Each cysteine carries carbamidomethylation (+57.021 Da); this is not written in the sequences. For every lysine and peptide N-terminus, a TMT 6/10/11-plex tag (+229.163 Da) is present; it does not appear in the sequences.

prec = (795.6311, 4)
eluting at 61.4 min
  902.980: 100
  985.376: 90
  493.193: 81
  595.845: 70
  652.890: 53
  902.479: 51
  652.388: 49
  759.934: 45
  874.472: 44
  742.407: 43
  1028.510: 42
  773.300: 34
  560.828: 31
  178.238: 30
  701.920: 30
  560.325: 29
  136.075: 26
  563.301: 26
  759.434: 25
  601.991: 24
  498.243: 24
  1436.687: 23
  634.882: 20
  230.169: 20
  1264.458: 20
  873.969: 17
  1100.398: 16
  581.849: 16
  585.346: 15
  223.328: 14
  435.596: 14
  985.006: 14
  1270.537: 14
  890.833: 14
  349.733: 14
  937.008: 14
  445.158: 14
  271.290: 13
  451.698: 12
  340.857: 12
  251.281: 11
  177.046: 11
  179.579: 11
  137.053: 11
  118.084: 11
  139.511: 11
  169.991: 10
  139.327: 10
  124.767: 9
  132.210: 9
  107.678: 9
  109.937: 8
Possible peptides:
* ALVRPSEHALVDNDGLYDPDCDHEGR, 90%
Mods: only the fixed ones; Bond coverage: 11 of 25; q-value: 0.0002; From protein: Thyroglobulin type-1 domain-containing protein (TACSTD2, A0ABI8A9W7); Protein positions: 89-114; Protein's organism: Felis catus; Observed mass: 3178.495 Da
Marked peaks:
  902.980: 100 = b15²⁺ M+1
  985.376: 90 = y8
  493.193: 81 = y8²⁺
  595.845: 70 = b9²⁺
  652.890: 53 = b10²⁺ M+1
  902.479: 51 = b15²⁺
  652.388: 49 = b10²⁺
  759.934: 45 = b12²⁺ M+1
  874.472: 44 = unassigned
  742.407: 43 = unassigned
  1028.510: 42 = unassigned
  773.300: 34 = y6
  560.828: 31 = b8²⁺ M+1
  178.238: 30 = unassigned
  701.920: 30 = b11²⁺
  560.325: 29 = b8²⁺
  136.075: 26 = Y immonium
  563.301: 26 = unassigned
  759.434: 25 = b12²⁺
  601.991: 24 = b15³⁺
  498.243: 24 = y4
  1436.687: 23 = unassigned
  634.882: 20 = unassigned
  230.169: 20 = intact tag
  1264.458: 20 = unassigned
  873.969: 17 = b14²⁺
  1100.398: 16 = y9
  581.849: 16 = unassigned
  585.346: 15 = unassigned
  223.328: 14 = unassigned
  435.596: 14 = unassigned
  985.006: 14 = unassigned
  1270.537: 14 = unassigned
  890.833: 14 = unassigned
  349.733: 14 = unassigned
  937.008: 14 = unassigned
  445.158: 14 = unassigned
  271.290: 13 = unassigned
  451.698: 12 = unassigned
  340.857: 12 = unassigned
  251.281: 11 = unassigned
  177.046: 11 = unassigned
  179.579: 11 = unassigned
  137.053: 11 = unassigned
  118.084: 11 = unassigned
  139.511: 11 = unassigned
  169.991: 10 = unassigned
  139.327: 10 = unassigned
  124.767: 9 = unassigned
  132.210: 9 = unassigned
  107.678: 9 = unassigned
  109.937: 8 = unassigned

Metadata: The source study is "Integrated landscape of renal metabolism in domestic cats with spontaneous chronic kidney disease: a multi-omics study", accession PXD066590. The material is from Felis catus. The sample: material: kidney medulla. Cleaved with trypsin. Instrument of acquisition: Orbitrap Fusion Lumos.